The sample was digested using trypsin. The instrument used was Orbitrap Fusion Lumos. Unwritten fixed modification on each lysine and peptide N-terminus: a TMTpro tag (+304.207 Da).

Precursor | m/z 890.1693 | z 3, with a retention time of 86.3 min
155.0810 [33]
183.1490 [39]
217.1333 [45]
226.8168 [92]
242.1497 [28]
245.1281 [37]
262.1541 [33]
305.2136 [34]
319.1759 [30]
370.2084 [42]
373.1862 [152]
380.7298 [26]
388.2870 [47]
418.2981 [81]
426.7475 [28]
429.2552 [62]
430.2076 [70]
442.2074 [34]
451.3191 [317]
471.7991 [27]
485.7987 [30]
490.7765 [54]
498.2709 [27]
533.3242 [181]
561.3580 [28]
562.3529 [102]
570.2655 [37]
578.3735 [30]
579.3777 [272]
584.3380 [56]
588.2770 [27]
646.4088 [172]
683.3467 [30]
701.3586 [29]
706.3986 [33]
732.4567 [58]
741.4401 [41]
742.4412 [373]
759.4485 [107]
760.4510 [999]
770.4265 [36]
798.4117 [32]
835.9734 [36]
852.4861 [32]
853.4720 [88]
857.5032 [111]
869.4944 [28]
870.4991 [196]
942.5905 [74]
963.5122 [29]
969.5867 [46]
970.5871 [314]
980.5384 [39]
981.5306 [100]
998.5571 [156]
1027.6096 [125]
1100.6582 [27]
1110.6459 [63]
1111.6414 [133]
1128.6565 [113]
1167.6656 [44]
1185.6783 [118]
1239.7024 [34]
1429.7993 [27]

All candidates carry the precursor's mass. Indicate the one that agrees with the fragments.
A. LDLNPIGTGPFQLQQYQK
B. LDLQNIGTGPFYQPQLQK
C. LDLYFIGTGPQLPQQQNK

Option A, LDLNPIGTGPFQLQQYQK. Ion matches (b and y): 17 for A, 5 for B and 4 for C.

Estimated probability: 99%
Interpreted peaks:
760.4510,b4
742.4412,y3
451.3191,y1
970.5871,b6
579.3777,y2
870.4991,y4
533.3242,b2
646.4088,b3
998.5571,y5
373.1862,int PFQ
1111.6414,y6
1027.6096,b7
1185.6783,b9
1128.6565,b8
857.5032,b5
562.3529,y2-NH3
981.5306,y5-NH3
853.4720,y4-NH3
418.2981,b1
942.5905,a6
430.2076,int GPFQ
1110.6459,b8-H2O
732.4567,a4
217.1333,int PF-CO
1167.6656,b9-H2O
370.2084,int QLQ
245.1281,int PF
305.2136,whole tag
1239.7024,y7
155.0810,int GP
852.4861,y4-H2O
242.1497,int QL
1100.6582,a8
1429.7993,b11